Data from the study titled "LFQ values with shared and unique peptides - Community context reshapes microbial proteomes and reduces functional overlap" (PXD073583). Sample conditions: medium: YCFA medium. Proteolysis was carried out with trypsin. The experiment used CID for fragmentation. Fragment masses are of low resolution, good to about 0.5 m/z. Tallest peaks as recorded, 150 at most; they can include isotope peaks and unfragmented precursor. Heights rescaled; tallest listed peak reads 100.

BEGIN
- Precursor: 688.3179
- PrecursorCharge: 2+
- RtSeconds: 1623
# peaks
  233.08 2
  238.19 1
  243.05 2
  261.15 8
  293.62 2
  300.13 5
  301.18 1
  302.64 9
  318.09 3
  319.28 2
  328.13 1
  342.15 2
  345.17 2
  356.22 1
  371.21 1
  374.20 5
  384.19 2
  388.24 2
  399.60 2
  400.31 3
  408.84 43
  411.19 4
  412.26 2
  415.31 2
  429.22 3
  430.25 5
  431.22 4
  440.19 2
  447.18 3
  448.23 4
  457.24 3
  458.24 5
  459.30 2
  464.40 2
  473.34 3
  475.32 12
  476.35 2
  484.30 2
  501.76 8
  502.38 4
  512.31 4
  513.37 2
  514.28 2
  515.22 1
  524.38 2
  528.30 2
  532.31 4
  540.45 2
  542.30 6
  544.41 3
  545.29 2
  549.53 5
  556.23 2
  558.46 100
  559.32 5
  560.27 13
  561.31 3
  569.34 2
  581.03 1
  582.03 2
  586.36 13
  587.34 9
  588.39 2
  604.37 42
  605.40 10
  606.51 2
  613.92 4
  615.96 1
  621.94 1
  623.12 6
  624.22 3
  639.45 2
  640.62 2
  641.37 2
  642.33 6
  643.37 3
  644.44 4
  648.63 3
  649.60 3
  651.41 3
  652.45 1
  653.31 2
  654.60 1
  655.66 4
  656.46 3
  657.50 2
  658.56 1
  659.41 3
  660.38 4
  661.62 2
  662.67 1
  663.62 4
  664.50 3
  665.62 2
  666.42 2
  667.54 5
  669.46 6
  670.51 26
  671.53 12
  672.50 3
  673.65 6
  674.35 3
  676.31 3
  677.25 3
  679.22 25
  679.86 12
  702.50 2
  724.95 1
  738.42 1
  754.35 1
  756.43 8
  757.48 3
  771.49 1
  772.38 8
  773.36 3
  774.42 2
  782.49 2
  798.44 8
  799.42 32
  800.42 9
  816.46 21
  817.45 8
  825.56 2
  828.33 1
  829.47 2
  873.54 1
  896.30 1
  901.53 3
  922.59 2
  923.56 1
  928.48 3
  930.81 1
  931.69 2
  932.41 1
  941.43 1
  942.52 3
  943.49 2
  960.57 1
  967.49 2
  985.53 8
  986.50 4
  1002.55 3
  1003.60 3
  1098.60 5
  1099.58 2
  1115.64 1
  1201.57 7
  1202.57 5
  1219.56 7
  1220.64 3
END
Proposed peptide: MELGEPDESGRR, high, 99%
Modified residues: none | Elemental formula: C54H90N18O22S | Share of listed intensity explained: 53% | Cleavages seen: 6 of 11 | Measured neutral mass: 1374.621 Da
Fragment annotation: 233.08 [a2+]; 261.15 [b2+]; 374.20 [b3+]; 408.84 [y7++]; 475.32 [y4+]; 476.35 [y4+ isotope]; 532.31 [a5+]; 542.30 [b5-H2O+]; 558.46 [y10++]; 560.27 [b5+]; 561.31 [b5+ isotope]; 586.36 [y5-H2O+]; 604.37 [y5+]; 605.40 [y5+ isotope]; 679.22 [prec-H2O++]; 772.38 [b7+]; 773.36 [b7+ isotope]; 798.44 [y7-H2O+]; 799.42 [y7-NH3+]; 800.42 [y7-NH3+ isotope]; 816.46 [y7+]; 817.45 [y7+ isotope]; 901.53 [b8+]; 928.48 [y8-NH3+]; 985.53 [y9-NH3+]; 986.50 [y9-NH3+ isotope]; 1002.55 [y9+]; 1098.60 [y10-NH3+]; 1099.58 [y10-NH3+ isotope]; 1201.57 [b11+]; 1202.57 [b11+ isotope]